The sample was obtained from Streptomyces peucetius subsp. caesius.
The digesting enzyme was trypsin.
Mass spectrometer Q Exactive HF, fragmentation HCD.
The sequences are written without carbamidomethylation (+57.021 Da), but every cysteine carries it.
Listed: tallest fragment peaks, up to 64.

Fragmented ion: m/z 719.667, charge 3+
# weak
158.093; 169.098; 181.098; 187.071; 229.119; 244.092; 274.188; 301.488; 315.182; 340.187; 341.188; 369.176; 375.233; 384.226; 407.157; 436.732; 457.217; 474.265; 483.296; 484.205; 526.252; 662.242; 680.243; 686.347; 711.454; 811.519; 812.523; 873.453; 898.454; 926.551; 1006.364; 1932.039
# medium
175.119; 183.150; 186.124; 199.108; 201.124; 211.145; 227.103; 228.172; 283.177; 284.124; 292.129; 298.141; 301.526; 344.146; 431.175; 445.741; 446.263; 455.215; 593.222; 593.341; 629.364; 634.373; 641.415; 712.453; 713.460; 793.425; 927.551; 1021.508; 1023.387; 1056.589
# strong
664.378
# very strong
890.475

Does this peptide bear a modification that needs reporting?
No, none.

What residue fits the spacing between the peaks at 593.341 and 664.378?
Spacing 71.037 -> alanine (A), residue mass 71.037.

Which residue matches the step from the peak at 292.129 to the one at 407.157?
That is a gap of 115.028, so it matches aspartate (D) (residue mass 115.027).

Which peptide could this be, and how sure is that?
YQDGESLDDLMPEAFATVR (99%)

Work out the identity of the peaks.
890.48 → y8
664.38 → y6
199.11 → int. PE-CO
445.74 → y8++
227.10 → int. PE
793.43 → y7
593.34 → y5
175.12 → y1
298.14 → int. PEA
1023.39 → b9
1021.51 → y9
593.22 → b5
344.15 → int. LDD
201.12 → int. SL
292.13 → b2
431.18 → int. SLDD
407.16 → b3
1006.36 → b9-NH3
158.09 → y1-NH3
274.19 → y2
436.73 → y8-H2O++
662.24 → b6-H2O
187.07 → int. GE
229.12 → int. LD
375.23 → y3
244.09 → int. QD
873.45 → y8-NH3